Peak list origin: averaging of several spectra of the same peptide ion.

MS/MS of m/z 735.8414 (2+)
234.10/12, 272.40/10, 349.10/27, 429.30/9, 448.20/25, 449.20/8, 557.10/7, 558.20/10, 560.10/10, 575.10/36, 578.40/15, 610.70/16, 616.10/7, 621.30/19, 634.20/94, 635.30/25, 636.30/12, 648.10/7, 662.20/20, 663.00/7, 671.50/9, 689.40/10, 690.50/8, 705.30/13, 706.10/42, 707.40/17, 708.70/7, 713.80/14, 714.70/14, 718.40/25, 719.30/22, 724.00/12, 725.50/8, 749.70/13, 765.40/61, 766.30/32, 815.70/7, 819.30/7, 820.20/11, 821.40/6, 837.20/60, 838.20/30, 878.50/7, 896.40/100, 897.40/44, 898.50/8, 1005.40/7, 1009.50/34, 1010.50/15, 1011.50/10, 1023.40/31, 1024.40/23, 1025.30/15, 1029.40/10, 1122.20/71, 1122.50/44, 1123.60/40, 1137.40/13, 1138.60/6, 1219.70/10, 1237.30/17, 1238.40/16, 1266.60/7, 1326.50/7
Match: GFEQLMMWVDSK, firm
Modifications: none
Theoretical neutral mass: 1469.6683 Da
Residues whose order the peaks leave open: S11-K12
Peak labels:
234.10,y2
349.10,y3
448.20,y4
634.20,y5
765.40,y6
896.40,y7
1009.50,y8
1137.40,y9
1266.60,y10
707.40,y11++
575.10,b5
706.10,b6
837.20,b7
1023.40,b8
1122.20,b9
1237.30,b10
616.10,y5-H2O
878.50,y7-H2O
557.10,b5-H2O
558.20,b5-NH3
819.30,b7-H2O
820.20,b7-NH3
1005.40,b8-H2O
449.20,y4 isotope
635.30,y5 isotope
766.30,y6 isotope
838.20,b7 isotope
897.40,y7 isotope
1010.50,y8 isotope
1024.40,b8 isotope
1138.60,y9 isotope
1238.40,b10 isotope

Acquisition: Sampled organism(s): Escherichia coli. Fragmentation technique: CID. Fragments were measured at unit resolution, so match them within 0.5 m/z.